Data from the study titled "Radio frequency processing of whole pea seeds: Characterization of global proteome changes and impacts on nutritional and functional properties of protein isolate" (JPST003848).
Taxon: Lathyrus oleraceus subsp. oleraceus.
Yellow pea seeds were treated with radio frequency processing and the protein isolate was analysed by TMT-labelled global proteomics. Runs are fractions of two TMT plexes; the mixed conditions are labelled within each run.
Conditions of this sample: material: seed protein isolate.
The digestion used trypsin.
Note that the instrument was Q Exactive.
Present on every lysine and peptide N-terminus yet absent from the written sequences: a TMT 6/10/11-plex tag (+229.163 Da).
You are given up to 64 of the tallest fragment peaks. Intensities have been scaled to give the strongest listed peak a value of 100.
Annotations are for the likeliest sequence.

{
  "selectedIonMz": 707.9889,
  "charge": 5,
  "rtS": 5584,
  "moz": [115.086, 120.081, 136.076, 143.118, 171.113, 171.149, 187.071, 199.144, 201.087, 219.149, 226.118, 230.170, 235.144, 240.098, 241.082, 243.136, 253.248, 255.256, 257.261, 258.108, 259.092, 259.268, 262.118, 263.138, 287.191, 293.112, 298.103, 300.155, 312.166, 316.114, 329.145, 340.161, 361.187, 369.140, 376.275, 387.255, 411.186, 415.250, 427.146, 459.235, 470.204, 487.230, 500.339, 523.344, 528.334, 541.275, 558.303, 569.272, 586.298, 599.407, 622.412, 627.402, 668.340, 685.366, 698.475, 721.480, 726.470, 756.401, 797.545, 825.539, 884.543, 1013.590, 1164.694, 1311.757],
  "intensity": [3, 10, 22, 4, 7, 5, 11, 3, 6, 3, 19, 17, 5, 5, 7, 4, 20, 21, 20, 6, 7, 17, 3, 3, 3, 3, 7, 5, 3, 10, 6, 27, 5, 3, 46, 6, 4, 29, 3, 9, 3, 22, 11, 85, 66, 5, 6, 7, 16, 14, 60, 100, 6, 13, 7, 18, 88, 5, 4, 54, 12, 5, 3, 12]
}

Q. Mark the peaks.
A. immonium F = 120.081, immonium Y = 136.076, internal VA-CO = 143.118, internal VA = 171.113, internal VV-CO = 171.149, internal GE = 187.071, internal VV = 199.144, internal AE = 201.087, internal PQ = 226.118, cleaved tag = 230.170, internal YV-CO = 235.144, internal EQ-H2O = 240.098, internal EE-H2O = 241.082, internal LE = 243.136, internal EQ = 258.108, internal EE = 259.092, internal NF = 262.118, internal YV = 263.138, b_1 = 287.191, internal EY = 293.112, internal GEE-H2O = 298.103, internal VAE = 300.155, internal GEE = 316.114, internal AEQ = 329.145, internal PQN = 340.161, internal NFV = 361.187, y_1 = 376.275, a_2 = 387.255, b_2 = 415.250, internal PQNF = 487.230, a_3 = 500.339, y_2 = 523.344, b_3 = 528.334, internal PQNFV = 586.298, a_4 = 599.407, y_3 = 622.412, b_4 = 627.402, internal PQNFVV = 685.366, a_5 = 698.475, y_4 = 721.480, b_5 = 726.470, a_6 = 797.545, b_6 = 825.539, y_5 = 884.543, y_6 = 1013.590, b_9 = 1164.694, b_10 = 1311.757

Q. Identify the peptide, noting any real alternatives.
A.
* GQLVVVPQNFVVAEQAGEEEGLEYVVFK | 0.99

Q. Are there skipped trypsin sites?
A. Missed cleavages: none.

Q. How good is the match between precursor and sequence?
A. Taking 707.9876 as the calculated m/z, the error equals +1.8 ppm.

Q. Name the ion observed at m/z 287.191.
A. The peak at m/z 287.191 belongs to b_1, i.e. the first residue (G), charge 1+.